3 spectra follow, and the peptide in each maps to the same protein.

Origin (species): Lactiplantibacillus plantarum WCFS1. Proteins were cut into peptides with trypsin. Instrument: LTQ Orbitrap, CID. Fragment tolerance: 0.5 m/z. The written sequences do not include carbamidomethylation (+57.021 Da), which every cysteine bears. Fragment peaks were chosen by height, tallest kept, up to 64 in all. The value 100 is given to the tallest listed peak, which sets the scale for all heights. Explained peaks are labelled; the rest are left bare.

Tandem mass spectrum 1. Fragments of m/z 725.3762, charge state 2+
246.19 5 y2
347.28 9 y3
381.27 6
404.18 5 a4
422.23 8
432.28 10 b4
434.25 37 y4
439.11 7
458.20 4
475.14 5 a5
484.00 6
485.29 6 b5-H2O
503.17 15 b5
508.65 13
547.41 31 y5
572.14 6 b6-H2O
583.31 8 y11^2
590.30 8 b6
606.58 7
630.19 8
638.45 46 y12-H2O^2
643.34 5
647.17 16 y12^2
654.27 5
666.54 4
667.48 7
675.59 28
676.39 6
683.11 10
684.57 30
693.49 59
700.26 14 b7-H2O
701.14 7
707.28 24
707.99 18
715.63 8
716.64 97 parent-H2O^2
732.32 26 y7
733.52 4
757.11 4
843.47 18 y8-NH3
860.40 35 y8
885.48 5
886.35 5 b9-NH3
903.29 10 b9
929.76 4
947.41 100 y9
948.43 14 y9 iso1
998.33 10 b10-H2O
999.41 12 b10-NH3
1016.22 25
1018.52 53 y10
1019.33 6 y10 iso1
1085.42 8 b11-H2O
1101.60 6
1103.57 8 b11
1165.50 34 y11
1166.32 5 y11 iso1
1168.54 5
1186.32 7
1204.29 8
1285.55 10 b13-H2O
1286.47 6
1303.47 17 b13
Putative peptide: VGQM[+15.9949]ASQGQLSTVK (confident, 99%)

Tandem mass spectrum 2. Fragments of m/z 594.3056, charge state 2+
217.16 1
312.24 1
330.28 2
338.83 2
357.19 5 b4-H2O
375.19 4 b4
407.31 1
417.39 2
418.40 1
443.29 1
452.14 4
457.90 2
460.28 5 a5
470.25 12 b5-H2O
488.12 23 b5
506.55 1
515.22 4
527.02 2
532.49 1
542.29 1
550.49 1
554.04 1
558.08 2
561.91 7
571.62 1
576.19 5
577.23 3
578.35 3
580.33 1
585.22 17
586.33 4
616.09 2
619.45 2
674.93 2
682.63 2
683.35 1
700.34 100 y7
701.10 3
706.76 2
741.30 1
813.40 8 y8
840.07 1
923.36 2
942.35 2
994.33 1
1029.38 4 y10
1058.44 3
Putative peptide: SASEIPANTAAR (confident, 99%)

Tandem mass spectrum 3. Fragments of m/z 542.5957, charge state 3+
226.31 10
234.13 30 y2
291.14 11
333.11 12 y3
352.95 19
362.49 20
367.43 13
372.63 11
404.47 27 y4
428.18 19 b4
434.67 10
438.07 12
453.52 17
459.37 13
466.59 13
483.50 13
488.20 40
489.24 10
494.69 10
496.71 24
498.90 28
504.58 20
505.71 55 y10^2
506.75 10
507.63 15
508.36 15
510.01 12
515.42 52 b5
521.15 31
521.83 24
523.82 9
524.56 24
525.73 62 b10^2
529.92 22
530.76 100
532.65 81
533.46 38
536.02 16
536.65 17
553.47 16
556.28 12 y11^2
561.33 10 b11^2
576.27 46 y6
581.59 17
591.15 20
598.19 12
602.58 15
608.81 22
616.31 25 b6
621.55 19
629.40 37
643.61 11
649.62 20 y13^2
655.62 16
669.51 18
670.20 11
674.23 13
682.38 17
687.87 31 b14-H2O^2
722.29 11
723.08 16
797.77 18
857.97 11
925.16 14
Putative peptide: KEAVSTGDDM[+15.9949]ATAVSK (confident, 99%)

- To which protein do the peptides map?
  Maltodextrin-binding protein (mdxE, F9USY7).

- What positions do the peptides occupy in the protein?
  VGQMASQGQLSTVK (100-113), SASEIPANTAAR (334-345), KEAVSTGDDMATAVSK (346-361).

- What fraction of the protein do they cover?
  10%, that is 42 of 417 residues.